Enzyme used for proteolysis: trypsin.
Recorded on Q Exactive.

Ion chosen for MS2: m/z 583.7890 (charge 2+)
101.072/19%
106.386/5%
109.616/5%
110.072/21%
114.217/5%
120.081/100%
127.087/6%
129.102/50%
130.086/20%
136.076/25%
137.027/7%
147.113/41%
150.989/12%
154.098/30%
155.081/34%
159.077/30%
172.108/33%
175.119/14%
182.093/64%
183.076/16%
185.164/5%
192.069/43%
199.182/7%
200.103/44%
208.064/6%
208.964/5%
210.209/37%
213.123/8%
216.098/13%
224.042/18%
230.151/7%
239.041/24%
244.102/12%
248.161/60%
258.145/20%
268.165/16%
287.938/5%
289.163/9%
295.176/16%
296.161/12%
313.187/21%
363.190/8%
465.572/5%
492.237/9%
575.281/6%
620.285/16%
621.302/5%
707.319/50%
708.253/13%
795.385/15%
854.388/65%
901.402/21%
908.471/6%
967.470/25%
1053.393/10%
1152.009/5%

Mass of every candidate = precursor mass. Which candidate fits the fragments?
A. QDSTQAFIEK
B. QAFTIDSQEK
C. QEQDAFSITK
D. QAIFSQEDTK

D
Compare the matched b and y ions: 1 for A, 3 for B, 2 for C and 10 for D.

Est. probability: 99%
Fragment ions:
147.113: y1
248.161: y2
363.190: y3
492.237: y4
620.285: y5
707.319: y6
854.388: y7
967.470: y8
200.103: b2
313.187: b3
129.102: y1-H2O
130.086: y1-NH3
230.151: y2-H2O
182.093: b2-H2O
183.076: b2-NH3
295.176: b3-H2O
296.161: b3-NH3
901.402: b8-H2O
101.072: a1
172.108: a2
575.281: prec-NH3²⁺
216.098: SQ internal
120.081: immonium F